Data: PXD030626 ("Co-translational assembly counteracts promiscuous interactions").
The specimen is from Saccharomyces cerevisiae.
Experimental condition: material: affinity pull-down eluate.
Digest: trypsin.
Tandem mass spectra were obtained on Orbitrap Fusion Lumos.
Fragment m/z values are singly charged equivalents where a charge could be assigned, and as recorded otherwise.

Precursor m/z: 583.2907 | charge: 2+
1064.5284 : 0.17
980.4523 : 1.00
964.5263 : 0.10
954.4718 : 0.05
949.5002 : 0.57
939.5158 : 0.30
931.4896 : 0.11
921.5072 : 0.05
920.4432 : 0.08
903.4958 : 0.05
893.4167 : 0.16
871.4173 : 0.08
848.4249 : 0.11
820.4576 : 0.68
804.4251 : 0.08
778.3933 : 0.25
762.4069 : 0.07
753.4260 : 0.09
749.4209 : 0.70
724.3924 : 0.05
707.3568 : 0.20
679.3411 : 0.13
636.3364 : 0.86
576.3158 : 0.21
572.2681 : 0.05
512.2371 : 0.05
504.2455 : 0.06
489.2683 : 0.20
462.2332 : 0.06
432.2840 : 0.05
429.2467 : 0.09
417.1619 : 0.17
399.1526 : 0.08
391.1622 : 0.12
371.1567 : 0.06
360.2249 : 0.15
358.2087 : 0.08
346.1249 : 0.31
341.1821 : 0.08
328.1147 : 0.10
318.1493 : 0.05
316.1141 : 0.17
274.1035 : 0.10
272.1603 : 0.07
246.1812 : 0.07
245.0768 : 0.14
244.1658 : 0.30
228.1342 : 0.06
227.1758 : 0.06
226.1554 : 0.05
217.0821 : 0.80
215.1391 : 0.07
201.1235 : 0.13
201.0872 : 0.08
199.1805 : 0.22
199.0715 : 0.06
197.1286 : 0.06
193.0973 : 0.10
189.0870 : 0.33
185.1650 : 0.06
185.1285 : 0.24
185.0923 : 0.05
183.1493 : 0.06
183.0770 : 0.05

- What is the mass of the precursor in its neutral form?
  1164.567 Da; that is (m/z − 1.00728) times 2.

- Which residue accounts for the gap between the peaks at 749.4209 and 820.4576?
  The observed gap, 71.0367, agrees with the residue mass of alanine (A), 71.0371.

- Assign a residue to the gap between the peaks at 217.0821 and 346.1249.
  Gap: 129.0428 | Match: glutamate (E) | Residue mass: 129.0426

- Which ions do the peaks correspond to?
  246.18 y_2, 360.22 y_3, 489.27 y_4, 636.34 y_5, 749.42 y_6, 820.46 y_7, 949.50 y_8, 1064.53 y_9, 217.08 b_2, 346.12 b_3, 417.16 b_4, 931.49 y_8-H2O, 199.07 b_2-H2O, 328.11 b_3-H2O, 399.15 b_4-H2O, 512.24 b_5-H2O, 189.09 a_2, 183.08 internal EA-H2O, 185.13 internal AL, 201.09 internal EA, 245.08 internal DE, 316.11 internal DEA, 391.16 internal FEN, 504.25 internal LFEN

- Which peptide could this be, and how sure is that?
  TDEALFENVK (almost certain)

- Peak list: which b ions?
  b2, b3 and b4.